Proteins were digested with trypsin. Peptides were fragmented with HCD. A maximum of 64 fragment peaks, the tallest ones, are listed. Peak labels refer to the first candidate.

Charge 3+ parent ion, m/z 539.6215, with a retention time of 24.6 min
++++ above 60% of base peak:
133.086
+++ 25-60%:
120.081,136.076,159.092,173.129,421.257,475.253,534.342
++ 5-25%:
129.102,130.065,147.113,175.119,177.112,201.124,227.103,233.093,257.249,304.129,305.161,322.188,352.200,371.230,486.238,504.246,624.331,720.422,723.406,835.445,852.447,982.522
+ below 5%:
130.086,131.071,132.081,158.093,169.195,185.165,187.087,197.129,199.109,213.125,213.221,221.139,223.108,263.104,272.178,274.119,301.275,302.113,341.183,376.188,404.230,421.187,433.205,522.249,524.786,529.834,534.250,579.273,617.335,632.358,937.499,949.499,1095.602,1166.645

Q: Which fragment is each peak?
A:
ion	m/z
Imm-F	120.081
Imm-Y	136.076
y1-NH3	158.093
Imm-W	159.092
a2	173.129
y1	175.119
b2	201.124
internal FD	263.104
internal DW-CO	274.119
internal DW	302.113
y2-NH3	305.161
y2	322.188
y5-NH3²⁺	352.200
internal LFD	376.188
y3-NH3	404.230
y3	421.257
b4-H2O	433.205
b5-H2O	504.246
y4	534.342
b6-H2O	617.335
y5	720.422
y6	835.445
y7	982.522
y8	1095.602
y9	1166.645

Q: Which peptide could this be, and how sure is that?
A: SLYSALFDWIVFR
Match probability: 99%